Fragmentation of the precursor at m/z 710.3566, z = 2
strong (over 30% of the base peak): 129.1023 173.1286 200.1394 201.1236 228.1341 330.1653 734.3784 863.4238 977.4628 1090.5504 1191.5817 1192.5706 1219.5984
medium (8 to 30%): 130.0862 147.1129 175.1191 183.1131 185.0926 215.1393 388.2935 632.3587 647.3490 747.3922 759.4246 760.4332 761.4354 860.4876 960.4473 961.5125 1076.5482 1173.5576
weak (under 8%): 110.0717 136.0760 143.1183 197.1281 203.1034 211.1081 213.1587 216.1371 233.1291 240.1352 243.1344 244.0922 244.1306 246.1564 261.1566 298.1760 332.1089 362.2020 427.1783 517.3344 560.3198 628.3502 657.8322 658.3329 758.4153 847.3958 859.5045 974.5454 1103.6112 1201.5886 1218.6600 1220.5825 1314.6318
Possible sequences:
1) SLEINESSNSIAR (almost certain, 99%)
Elemental formula: C57H98N18O24
Monoisotopic mass: 1418.7001 Da
Error: -1.0 ppm
From protein: Conserved oligomeric Golgi complex subunit 6 (A0A3Q7HT41)
Species: Solanum lycopersicum
Marked peaks: 173.13 (a2) | 175.12 (y1) | 183.11 (b2-H2O) | 200.14 (int(IN-CO)) | 201.12 (b2) | 215.14 (int(LE-CO)) | 228.13 (int(IN)) | 243.13 (int(LE)) | 244.09 (int(NE)) | 246.16 (y2) | 330.17 (b3) | 560.32 (y5) | 647.35 (y6) | 657.83 (y12-H2O 2+) | 658.33 (y12-NH3 2+) | 734.38 (y7) | 863.42 (y8) | 960.45 (y9-NH3) | 977.46 (y9) | 1090.55 (y10) | 1201.59 (y11-H2O) | 1219.60 (y11)

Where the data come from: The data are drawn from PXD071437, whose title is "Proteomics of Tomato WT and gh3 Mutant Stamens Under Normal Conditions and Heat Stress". The specimen is from Solanum lycopersicum. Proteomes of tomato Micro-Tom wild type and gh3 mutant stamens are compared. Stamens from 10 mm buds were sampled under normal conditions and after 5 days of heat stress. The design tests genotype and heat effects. Conditions of this sample: strain: Micro-Tom; material: stamens from 10 mm floral buds. Digestion enzyme: trypsin. Spectrometer: Q Exactive.